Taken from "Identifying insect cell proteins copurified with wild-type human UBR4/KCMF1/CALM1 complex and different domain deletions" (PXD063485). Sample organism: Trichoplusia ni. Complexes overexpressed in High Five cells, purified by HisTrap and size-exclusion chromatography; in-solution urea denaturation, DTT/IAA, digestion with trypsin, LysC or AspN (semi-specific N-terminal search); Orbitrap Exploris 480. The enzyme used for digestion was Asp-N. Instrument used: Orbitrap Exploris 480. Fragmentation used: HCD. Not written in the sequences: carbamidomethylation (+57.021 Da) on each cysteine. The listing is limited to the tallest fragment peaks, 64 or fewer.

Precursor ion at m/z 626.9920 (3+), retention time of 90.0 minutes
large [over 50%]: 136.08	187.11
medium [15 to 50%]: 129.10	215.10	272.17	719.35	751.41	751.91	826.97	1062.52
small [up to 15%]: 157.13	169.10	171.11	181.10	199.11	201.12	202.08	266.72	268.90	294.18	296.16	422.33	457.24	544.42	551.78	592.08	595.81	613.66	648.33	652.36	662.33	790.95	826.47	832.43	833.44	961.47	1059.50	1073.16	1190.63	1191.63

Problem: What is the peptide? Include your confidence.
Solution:
* DVYPTLKTELGNFEPR, probability 99%

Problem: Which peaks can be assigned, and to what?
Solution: 136.08 -> Imm-Y, 171.11 -> int LG, 181.10 -> int PT-H2O, 187.11 -> a2, 199.11 -> int PT, 215.10 -> b2, 272.17 -> y2, 595.81 -> y10++, 652.36 -> y11++, 662.33 -> y5, 719.35 -> y6, 751.41 -> y13++, 751.91 -> y13++ iso1, 832.43 -> y7, 961.47 -> y8, 1062.52 -> y9, 1190.63 -> y10, 1191.63 -> y10 iso1